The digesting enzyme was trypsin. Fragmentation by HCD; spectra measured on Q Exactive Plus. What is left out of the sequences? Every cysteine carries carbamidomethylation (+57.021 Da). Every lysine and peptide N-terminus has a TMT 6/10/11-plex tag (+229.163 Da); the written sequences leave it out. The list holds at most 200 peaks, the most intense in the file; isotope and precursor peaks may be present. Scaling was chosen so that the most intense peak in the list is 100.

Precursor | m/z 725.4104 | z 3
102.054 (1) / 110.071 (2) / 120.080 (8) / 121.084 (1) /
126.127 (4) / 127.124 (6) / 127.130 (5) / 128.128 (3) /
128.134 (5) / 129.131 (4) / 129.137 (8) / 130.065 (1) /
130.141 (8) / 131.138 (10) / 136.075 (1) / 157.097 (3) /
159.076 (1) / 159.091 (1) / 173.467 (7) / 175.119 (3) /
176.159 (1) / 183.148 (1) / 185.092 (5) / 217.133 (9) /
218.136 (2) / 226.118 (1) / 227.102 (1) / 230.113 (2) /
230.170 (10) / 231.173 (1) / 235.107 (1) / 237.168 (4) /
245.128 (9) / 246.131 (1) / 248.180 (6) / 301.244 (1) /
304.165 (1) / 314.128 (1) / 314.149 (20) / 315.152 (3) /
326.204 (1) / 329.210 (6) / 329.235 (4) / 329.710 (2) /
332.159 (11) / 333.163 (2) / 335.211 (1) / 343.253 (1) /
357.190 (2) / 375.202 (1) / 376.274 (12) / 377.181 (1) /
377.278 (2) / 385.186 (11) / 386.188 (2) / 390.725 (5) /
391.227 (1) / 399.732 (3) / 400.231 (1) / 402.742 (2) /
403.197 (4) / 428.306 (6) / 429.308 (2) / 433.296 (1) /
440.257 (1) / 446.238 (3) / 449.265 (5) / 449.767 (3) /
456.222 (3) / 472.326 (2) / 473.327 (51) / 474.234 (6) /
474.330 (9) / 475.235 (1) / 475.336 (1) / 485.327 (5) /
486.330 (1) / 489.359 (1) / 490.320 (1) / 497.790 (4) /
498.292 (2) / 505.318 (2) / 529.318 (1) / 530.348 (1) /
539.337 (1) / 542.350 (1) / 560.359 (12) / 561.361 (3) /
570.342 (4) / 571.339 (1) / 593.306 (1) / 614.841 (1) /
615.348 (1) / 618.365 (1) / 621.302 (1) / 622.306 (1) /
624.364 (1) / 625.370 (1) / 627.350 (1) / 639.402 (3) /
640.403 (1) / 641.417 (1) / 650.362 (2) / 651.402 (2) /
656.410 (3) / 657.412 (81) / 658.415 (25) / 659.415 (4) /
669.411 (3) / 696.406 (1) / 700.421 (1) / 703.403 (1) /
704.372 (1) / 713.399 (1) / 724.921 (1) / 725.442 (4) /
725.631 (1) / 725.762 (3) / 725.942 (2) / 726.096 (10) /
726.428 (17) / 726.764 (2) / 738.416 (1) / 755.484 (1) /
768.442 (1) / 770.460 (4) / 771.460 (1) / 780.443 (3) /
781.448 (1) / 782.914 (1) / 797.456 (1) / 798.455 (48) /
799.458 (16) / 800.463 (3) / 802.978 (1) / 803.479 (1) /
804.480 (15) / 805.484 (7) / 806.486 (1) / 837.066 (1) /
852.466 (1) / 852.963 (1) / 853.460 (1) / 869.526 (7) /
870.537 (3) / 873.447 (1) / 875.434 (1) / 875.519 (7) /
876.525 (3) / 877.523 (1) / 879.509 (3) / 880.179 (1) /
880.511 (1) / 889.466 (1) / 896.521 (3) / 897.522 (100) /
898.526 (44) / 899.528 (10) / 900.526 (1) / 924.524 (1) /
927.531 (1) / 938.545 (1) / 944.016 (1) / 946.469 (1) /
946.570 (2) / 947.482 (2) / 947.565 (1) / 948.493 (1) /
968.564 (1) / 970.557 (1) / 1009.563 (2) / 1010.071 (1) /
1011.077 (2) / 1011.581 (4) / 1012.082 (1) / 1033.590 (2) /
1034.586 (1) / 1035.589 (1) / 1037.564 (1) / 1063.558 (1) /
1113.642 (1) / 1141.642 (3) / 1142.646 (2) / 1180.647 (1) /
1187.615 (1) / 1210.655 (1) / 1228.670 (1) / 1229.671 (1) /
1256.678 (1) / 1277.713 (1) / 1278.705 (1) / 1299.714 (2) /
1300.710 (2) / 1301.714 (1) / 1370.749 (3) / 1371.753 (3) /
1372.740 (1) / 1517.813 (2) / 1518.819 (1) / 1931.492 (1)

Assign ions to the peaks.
[(897.522, "b7"), (657.412, "y4"), (473.327, "y2"), (798.455, "b6"), (898.526, "b7 isotope"), (658.415, "y4 isotope"), (314.149, "PFS-18 internal"), (799.458, "b6 isotope"), (804.480, "y5"), (560.359, "y3"), (376.274, "y1"), (332.159, "PFS internal"), (899.528, "b7 2nd isotope"), (131.138, "reporter"), (230.170, "cleaved tag"), (217.133, "PF-28 internal"), (474.330, "y2 isotope"), (245.128, "PF internal"), (129.137, "reporter"), (120.080, "imm F"), (130.141, "reporter"), (869.526, "a7"), (805.484, "y5 isotope"), (875.519, "y6"), (127.124, "reporter"), (329.210, "y4^2"), (474.234, "PFSAA internal"), (428.306, "b2"), (127.130, "reporter"), (485.327, "b3"), (185.092, "PS internal"), (128.134, "reporter"), (403.197, "PFSA internal"), (126.127, "reporter"), (129.131, "reporter"), (237.168, "y2^2"), (659.415, "y4 2nd isotope"), (770.460, "a6"), (329.235, "b1"), (800.463, "b6 2nd isotope"), (128.128, "reporter"), (669.411, "b5"), (879.509, "b7-18"), (561.361, "y3 isotope"), (157.097, "VG internal"), (780.443, "b6-18"), (315.152, "PFS-18 internal isotope"), (639.402, "y4-18"), (1141.642, "b9"), (1370.749, "b12"), (1371.753, "b12 isotope"), (876.525, "y6 isotope"), (870.537, "a7 isotope"), (651.402, "b5-18"), (402.742, "y5^2"), (1033.590, "y8"), (230.113, "SAA internal"), (329.710, "y4^2 isotope"), (1299.714, "b11"), (1142.646, "b9 isotope"), (333.163, "PFS internal isotope"), (1300.710, "b11 isotope"), (429.308, "b2 isotope"), (377.278, "y1 isotope"), (1517.813, "b13"), (218.136, "PF-28 internal isotope"), (771.460, "a6 isotope"), (159.076, "SA internal"), (880.511, "b7-18 isotope"), (486.330, "b3 isotope"), (806.486, "y5 2nd isotope"), (1034.586, "y8 isotope"), (621.302, "PFSAAF internal"), (900.526, "b7 3rd isotope"), (246.131, "PF internal isotope"), (377.181, "FSAA internal"), (475.336, "y2 2nd isotope"), (781.448, "b6-18 isotope"), (475.235, "PFSAA internal isotope"), (1035.589, "y8 2nd isotope"), (1229.671, "b10 isotope"), (1277.713, "y10"), (1228.670, "b10"), (641.417, "a5"), (1210.655, "b10-18"), (1180.647, "y9"), (877.523, "y6 2nd isotope"), (1113.642, "a9"), (102.054, "imm E"), (1518.819, "b13 isotope"), (301.244, "a1"), (121.084, "imm F isotope"), (1278.705, "y10 isotope"), (1301.714, "b11 2nd isotope"), (235.107, "FS internal"), (640.403, "y4-18 isotope"), (542.350, "y3-18"), (231.173, "cleaved tag isotope")]

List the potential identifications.
VVGPSEVPFSAAFPSPK
Certainty: 99%

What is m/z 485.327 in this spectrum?
The signal at m/z 485.327 corresponds to b3, namely the first 3 residues (VVG), charge 1+.

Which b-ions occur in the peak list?
b1, b2, b3, b5, b6, b7, b9, b10, b11, b12 and b13.

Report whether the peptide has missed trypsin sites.
No, none.

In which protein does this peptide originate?
NADH:flavin oxidoreductase/NADH oxidase N-terminal domain-containing protein (CTHT_0047330, G0S9V6, Chaetomium thermophilum), residues 170 to 186.